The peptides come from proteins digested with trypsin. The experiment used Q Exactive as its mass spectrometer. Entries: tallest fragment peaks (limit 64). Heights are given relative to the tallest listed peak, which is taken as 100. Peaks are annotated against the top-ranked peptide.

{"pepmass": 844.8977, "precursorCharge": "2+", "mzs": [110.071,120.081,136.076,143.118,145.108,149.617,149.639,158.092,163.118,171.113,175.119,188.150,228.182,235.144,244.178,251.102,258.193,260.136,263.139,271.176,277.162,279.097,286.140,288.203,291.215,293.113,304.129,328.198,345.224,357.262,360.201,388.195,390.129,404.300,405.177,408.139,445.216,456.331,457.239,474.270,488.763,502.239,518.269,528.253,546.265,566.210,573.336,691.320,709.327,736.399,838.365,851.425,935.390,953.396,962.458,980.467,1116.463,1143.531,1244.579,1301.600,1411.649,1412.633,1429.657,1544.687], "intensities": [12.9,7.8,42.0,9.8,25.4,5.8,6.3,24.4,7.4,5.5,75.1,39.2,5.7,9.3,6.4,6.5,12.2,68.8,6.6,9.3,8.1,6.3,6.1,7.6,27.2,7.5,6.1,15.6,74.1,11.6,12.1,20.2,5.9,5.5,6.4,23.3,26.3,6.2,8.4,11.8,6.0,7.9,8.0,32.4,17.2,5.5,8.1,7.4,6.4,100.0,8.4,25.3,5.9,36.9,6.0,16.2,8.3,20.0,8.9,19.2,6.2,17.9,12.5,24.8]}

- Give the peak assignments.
  y1 +R at 175.119, y2 +L at 288.203, y3 +G at 345.224, y4 +E at 474.270, y5 +V at 573.336, y6 +Y at 736.399, y7 +D at 851.425, y8 +E at 980.467, y9 +Y at 1143.531, y10 +T at 1244.579, y11 +G at 1301.600, y12 +Q at 1429.657, b1 +[iTRAQ4plex]-D at 260.136, b2 +Q at 388.195, b3 +G at 445.216, b4 +T at 546.265, b5 +Y at 709.327, b6 +E at 838.365, b7 +D at 953.396, b8 +Y at 1116.463, y1-17 at 158.092, y2-17 at 271.176, y3-17 at 328.198, y4-17 at 457.239, y8-18 at 962.458, y12-18 at 1411.649, y12-17 at 1412.633, b4-18 at 528.253, b5-18 at 691.320, b7-18 at 935.390, a2 at 360.201, a4 at 518.269, int(GL-28) at 143.118, int(GL) at 171.113, int(YV-28) at 235.144, int(DY-28) at 251.102, int(YV) at 263.139, int(DY) at 279.097, int(VEG) at 286.140, int(YE) at 293.113, int(YED-18) at 390.129, int(YED) at 408.139, imm Y at 136.076, tag ion at 145.108

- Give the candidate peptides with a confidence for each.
  [iTRAQ4plex]-DQGTYEDYVEGLR 0.99

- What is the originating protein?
  Myosin light polypeptide 6 (Myl6, Q60605), residues 82 to 94.

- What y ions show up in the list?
  y1, y2, y3, y4, y5, y6, y7, y8, y9, y10, y11 and y12.

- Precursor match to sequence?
  Theory gives m/z 844.8978; the error is then -0.2 ppm.